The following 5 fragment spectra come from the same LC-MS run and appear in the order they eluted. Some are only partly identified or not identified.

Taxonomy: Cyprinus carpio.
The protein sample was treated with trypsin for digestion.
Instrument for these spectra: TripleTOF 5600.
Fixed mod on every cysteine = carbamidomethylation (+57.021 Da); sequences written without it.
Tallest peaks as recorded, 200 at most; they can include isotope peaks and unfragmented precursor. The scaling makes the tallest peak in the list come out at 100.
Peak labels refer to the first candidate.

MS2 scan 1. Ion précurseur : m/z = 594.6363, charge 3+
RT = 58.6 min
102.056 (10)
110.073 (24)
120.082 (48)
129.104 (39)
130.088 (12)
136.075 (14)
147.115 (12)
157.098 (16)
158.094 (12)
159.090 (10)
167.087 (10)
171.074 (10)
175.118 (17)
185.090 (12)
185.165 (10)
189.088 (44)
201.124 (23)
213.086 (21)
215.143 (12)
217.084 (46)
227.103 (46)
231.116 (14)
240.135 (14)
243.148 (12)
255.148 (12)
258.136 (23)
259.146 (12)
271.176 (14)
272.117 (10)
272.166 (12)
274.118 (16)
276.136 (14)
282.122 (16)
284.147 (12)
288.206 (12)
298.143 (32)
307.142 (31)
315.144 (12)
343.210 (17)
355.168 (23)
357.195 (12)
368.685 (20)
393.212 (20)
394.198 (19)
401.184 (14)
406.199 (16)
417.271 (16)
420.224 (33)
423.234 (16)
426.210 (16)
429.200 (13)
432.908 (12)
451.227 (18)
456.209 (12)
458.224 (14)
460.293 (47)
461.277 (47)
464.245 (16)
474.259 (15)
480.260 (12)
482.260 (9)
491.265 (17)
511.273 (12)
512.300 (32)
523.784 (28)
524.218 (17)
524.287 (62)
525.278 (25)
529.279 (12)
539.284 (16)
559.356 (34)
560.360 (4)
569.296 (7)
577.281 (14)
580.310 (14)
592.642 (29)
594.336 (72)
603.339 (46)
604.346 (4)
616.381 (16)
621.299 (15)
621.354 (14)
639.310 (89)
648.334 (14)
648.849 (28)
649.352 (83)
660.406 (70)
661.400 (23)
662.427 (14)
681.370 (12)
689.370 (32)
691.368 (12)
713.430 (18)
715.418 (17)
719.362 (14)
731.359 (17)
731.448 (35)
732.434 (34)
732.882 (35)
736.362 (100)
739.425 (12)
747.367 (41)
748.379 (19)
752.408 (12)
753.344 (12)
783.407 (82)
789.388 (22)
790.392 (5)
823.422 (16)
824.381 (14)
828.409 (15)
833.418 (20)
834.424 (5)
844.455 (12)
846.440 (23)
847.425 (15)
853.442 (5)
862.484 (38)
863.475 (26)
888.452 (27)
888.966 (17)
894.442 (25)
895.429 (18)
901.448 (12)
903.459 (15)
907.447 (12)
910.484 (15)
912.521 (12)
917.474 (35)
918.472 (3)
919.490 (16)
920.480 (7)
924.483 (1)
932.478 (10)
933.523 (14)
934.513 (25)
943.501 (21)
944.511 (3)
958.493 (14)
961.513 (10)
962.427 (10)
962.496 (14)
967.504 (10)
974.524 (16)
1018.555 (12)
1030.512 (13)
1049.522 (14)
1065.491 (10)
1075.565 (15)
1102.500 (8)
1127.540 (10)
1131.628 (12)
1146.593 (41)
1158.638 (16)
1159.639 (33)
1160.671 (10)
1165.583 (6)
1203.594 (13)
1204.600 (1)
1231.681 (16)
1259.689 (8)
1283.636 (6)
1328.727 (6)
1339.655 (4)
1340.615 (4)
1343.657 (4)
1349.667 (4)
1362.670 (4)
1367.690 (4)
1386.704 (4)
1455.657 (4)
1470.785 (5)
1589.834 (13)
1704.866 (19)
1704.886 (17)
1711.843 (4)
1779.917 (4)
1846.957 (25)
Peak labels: 147.115 y1 +K, 307.142 y2 +C, 420.224 y3 +L, 491.265 y4 +A, 603.339 y10²⁺, 689.370 y12²⁺ +GD, 732.882 y13²⁺ +S, 783.407 y14²⁺ +T, 217.084 b2 +SE, 1362.670 b13, 129.104 y1-H2O, 130.088 y1-NH3, 524.218 b10-H2O²⁺, 189.088 a2, 102.056 imm(E), 120.082 imm(F)
Sequence: SETSGDFRNALLALCK
Confidence: 0.90

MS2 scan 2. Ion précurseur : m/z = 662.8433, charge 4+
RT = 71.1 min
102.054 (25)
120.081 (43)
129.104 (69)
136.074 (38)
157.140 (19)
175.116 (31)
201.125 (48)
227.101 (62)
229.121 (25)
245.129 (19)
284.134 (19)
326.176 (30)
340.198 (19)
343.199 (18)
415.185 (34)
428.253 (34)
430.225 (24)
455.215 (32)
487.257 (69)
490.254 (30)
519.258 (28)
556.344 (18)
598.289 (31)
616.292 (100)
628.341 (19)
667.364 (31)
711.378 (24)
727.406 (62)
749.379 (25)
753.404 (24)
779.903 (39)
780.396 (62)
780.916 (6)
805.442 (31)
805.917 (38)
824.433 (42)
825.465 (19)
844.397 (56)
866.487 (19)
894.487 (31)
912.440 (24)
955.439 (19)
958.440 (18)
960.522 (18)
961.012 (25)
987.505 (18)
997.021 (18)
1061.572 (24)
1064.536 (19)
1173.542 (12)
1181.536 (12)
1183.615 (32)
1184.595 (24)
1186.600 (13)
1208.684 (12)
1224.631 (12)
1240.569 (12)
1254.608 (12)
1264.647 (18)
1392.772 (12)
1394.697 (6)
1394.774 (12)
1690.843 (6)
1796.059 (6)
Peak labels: 430.225 y4, 487.257 y5 +G, 616.292 y6 +E, 844.397 y8 +DI, 1254.608 y12, 805.917 y15²⁺ +DIK, 997.021 y19²⁺, 415.185 b4, 727.406 b7 +IKA, 1394.774 b13, 960.522 b18²⁺, 129.104 y1-H2O, 598.289 y6-H2O, 711.378 y7-H2O, 894.487 b17-NH3²⁺, 428.253 internal DIKA, 455.215 internal PEID, 102.054 imm(E)
Sequence: ADIDIKAPDVDIKAPEIDIEGPEGK
Confidence: 0.85

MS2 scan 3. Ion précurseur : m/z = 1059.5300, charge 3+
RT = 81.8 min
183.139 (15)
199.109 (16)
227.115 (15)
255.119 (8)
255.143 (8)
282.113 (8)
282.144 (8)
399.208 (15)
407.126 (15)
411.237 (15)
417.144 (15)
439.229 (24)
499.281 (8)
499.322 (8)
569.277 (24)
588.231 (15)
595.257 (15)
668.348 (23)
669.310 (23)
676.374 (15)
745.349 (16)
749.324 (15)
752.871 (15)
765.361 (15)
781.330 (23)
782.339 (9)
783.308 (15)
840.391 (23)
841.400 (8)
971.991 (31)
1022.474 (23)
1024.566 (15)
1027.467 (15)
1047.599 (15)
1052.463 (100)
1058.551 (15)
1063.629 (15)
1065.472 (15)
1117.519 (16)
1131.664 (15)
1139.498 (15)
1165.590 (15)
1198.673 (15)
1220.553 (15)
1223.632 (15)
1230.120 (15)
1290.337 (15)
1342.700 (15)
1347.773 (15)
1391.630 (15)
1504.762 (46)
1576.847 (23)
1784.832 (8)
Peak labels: 668.348 y5, 840.391 y7 +GD, 1052.463 y9 +PD, 1504.762 y13, 752.871 y13²⁺, 971.991 y17²⁺, 595.257 b5, 765.361 y6-H2O, 1117.519 b10-H2O, 841.400 y7 iso1
Sequence: YASICQQNGLVPIVEPEILPDGDHDLQR
Confidence: 0.60

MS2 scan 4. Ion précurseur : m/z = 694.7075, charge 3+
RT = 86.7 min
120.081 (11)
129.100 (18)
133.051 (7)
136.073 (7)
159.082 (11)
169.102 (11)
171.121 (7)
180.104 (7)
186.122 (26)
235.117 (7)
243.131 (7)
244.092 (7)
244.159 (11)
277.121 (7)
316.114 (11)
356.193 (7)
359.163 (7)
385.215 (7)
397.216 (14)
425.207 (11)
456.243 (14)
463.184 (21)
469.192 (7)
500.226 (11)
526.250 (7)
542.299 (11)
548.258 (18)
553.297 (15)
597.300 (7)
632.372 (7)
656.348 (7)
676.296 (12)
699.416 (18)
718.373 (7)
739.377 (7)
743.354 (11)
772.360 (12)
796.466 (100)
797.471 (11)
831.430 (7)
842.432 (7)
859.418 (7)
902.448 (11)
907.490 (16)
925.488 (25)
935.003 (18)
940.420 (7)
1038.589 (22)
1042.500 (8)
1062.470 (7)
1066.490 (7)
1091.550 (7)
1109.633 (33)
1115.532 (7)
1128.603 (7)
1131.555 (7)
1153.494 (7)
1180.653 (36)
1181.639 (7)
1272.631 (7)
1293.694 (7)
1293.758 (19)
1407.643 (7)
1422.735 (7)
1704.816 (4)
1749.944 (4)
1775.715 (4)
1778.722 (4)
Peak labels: 699.416 y6, 796.466 y7 +P, 925.488 y8 +E, 1038.589 y9 +L, 1109.633 y10 +A, 1180.653 y11 +A, 1293.758 y12 +L, 935.003 y17²⁺, 676.296 b6, 902.448 b8 +IL, 907.490 y8-H2O, 772.360 b7-NH3, 186.122 a2, 316.114 internal DEA, 425.207 internal PPET, 463.184 internal FDEA, 553.297 internal PPETK, 120.081 imm(F), 797.471 y7 iso1
Sequence: NVFDEAILAALEPPETKPK
Confidence: 0.99

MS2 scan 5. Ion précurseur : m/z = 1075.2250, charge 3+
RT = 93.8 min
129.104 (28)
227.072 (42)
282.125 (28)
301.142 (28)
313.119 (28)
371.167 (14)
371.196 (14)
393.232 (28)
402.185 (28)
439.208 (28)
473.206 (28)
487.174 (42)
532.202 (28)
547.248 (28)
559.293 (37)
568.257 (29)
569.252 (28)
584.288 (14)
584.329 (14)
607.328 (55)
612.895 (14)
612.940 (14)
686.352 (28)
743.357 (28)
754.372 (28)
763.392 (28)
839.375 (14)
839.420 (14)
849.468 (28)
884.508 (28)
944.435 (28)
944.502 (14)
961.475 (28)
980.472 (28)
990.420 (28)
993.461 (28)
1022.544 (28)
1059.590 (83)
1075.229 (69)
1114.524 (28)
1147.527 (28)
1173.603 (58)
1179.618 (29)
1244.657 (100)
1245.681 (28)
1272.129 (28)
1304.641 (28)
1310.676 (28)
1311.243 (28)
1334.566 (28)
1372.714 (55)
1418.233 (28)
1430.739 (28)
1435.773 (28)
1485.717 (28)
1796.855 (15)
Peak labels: 607.328 y6, 1059.590 y10, 1173.603 y11 +N, 1244.657 y12 +A, 1372.714 y13 +Q, 1418.233 b26²⁺, 129.104 y1-H2O, 944.502 y9-H2O, 313.119 b3-H2O, 487.174 b5-H2O, 1179.618 b22-NH3²⁺, 1075.229 parent³⁺
Sequence: DQSSSVLSHGELEKQLLQANPILEAFGNAK
Confidence: 0.60